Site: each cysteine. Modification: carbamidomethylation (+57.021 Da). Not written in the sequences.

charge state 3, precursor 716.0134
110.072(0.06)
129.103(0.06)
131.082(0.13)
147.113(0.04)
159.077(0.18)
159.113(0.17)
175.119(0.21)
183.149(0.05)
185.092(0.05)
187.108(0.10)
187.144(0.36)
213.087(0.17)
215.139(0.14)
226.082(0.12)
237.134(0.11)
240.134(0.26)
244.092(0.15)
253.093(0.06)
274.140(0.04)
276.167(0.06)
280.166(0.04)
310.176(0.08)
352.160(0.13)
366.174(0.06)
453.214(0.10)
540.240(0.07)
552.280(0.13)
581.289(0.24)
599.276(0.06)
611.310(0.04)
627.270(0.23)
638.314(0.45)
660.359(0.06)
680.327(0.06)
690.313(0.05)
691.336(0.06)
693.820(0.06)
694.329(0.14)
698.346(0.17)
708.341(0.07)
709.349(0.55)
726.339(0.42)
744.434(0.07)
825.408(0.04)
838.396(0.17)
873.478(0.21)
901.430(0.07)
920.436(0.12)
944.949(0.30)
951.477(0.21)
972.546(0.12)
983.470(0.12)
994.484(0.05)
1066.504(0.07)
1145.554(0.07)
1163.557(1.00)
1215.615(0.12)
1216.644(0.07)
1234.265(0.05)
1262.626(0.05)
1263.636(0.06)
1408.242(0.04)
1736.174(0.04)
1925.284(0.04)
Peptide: ASVSSSLN[Deamidated]HVPDLEAGPSSYK - secure, 99%
Calculated mass: 2145.0226 Da; Precursor error: -2.0 ppm; Explained intensity: 58%; Cleavages seen: 13 of 20; Protein: Splicing regulator RBM11 (RBM11, P57052); Taxon: Homo sapiens
Fragment matches:
110.072	Imm-H
129.103	y1-H2O
131.082	a2
147.113	y1
159.077	b2
159.113	internal SV-CO
185.092	internal PS
187.108	internal SV
213.087	internal PD
237.134	internal HV
240.134	b3-H2O
253.093	internal N[Deamidated]H
274.140	internal SVS
310.176	y2
352.160	internal N[Deamidated]HV
366.174	internal LN[Deamidated]H
581.289	y5
638.314	y6
691.336	y7-H2O
709.349	y7
838.396	y8
901.430	y17^2
944.949	y18^2
951.477	y9
983.470	b10
994.484	y19^2
1066.504	y10
1145.554	y11-H2O
1163.557	y11
1262.626	y12
1263.636	y12 M+1

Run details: This one is from Homo sapiens. MS/MS fragmentation: HCD.